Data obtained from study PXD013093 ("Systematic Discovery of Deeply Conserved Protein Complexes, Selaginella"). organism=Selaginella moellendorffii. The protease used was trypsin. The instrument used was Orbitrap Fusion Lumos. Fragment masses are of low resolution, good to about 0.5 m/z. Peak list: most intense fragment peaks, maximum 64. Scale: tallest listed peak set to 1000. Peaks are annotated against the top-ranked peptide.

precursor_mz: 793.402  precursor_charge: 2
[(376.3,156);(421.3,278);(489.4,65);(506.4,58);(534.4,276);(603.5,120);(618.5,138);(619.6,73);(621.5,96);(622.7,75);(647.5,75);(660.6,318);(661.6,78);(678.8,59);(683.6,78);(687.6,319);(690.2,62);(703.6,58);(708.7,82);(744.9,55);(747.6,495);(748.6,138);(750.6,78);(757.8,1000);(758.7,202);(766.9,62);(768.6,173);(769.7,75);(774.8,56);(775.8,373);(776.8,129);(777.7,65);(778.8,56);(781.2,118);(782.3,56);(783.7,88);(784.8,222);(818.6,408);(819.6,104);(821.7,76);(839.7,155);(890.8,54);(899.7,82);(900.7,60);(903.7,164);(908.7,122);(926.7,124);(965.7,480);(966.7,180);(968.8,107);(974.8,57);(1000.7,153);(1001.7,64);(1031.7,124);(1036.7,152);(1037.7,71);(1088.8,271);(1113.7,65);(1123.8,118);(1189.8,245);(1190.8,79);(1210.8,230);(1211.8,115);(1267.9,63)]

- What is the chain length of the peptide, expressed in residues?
  16 amino acid residues.

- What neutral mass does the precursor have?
  1584.789 Da, found by subtracting 1.00728 from the m/z and multiplying the difference by 2.

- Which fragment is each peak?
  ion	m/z
y_5	489.4
y_7	660.6
y_8	747.6
y_9	818.6
y_10	965.7
y_11	1036.7
y_12	1123.8
y_14^2	687.6
b_6	621.5
b_7	768.6
b_8	839.7
b_9	926.7
b_13	1267.9
b_7-18	750.6
b_8-18	821.7
b_9-18	908.7
y_4 or b_3	376.3
y_6 or b_6-18	603.5
y_13 or b_12	1210.8
precursor-18^2	784.8
y_7 13C	661.6
y_8 13C	748.6
b_7 13C	769.7
y_9 13C	819.6
y_10 13C	966.7
y_11 13C	1037.7

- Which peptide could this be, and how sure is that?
  LVYSSAFASGNLGGSR, probability 0.99

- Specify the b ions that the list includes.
  b6, b7, b8, b9 and b13.

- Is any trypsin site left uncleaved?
  None were missed.

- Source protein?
  Plastid lipid-associated protein/fibrillin conserved domain-containing protein (SELMODRAFT_150245, D8RV95), residues 111 to 126 (shared; other genes: 1).

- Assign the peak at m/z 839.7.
  Assignment for m/z 839.7: b_8, i.e. the first 8 residues (LVYSSAFA), charge 1+.